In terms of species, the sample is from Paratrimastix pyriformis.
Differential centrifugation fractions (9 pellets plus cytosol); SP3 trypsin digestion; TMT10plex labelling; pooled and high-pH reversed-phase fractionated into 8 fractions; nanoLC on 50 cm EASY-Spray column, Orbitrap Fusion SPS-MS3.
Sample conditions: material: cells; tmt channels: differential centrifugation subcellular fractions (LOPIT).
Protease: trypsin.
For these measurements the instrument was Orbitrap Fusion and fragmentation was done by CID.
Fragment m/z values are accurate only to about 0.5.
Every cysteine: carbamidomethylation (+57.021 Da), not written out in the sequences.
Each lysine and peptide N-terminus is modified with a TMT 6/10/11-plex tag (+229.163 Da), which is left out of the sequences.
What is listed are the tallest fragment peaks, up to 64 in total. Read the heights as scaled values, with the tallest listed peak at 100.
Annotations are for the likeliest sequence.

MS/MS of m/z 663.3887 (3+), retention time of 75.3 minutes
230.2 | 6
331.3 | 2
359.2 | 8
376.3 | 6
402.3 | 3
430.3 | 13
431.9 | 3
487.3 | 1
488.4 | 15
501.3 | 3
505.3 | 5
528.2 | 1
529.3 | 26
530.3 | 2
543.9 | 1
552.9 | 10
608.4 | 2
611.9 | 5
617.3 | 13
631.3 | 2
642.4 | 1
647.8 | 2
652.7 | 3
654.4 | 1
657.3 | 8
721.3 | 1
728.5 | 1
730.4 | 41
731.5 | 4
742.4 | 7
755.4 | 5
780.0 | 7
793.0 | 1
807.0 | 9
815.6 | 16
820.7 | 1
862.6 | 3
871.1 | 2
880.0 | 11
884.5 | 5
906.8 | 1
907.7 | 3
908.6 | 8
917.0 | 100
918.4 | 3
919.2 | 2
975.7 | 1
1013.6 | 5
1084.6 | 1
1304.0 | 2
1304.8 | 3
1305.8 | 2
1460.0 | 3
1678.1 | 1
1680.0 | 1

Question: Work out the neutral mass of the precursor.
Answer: By the relation M = (m/z − 1.00728) × 3, M is 1987.144 Da.

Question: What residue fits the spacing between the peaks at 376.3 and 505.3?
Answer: Delta = 129.0; match: glutamate (E) (residue mass 129.0).

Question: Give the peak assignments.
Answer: a1 = 331.3; b1 = 359.2; y1 = 376.3; a2 = 402.3; b2 = 430.3; y3++ = 431.9; y4++ = 488.4; a3 = 501.3; y2 = 505.3; b3 = 529.3; b3 iso1 = 530.3; y5++ = 552.9; y6++ = 617.3; y8++ = 730.4; b9++ = 742.4; b5 = 755.4; y9++ = 780.0; y10++ = 815.6; y3 = 862.6; b6 = 884.5; y4 = 975.7; b7 = 1013.6; y8 = 1460.0

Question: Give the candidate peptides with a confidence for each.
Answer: EAVPEEELKEK (prob. 99%)